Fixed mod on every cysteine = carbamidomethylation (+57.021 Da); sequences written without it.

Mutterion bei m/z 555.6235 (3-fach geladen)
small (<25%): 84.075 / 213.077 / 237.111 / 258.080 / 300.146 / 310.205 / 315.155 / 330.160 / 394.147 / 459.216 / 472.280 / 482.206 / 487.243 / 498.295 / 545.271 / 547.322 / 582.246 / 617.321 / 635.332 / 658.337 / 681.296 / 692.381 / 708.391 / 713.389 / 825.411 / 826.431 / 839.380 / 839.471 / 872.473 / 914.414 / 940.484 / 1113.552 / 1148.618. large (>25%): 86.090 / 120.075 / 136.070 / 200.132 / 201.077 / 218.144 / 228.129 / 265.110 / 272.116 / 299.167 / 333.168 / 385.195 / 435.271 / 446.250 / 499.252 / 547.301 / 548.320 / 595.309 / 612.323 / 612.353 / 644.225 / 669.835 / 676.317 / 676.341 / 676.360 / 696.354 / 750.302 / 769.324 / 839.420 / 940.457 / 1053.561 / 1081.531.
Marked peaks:
547.301 → y5
676.360 → y6 +E
839.420 → y7 +Y
940.457 → y8 +T
1053.561 → y9 +L
299.167 → b3 +NLA
499.252 → b5 +EA
612.323 → b6 +L
658.337 → y6-H2O
330.160 → y6-NH3^2+
1148.618 → y10-H2O
595.309 → b6-NH3
708.391 → b7-NH3
Suggested sequence: NLAEALLTYETLDAK (near certain)
Modifications: none | Calculated mass: 1663.8669 Da | Error: -10.9 ppm | Matched intensity: 24% | Bonds covered: 7 of 14 | Organism: Homo sapiens

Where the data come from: Sample source (organism): Homo sapiens. Sample conditions: strain: induced pluripotent stem cell line 606A1, passage 46; material: cell lysate. The protein sample was treated with trypsin for digestion. Acquisition instrument: TripleTOF 5600.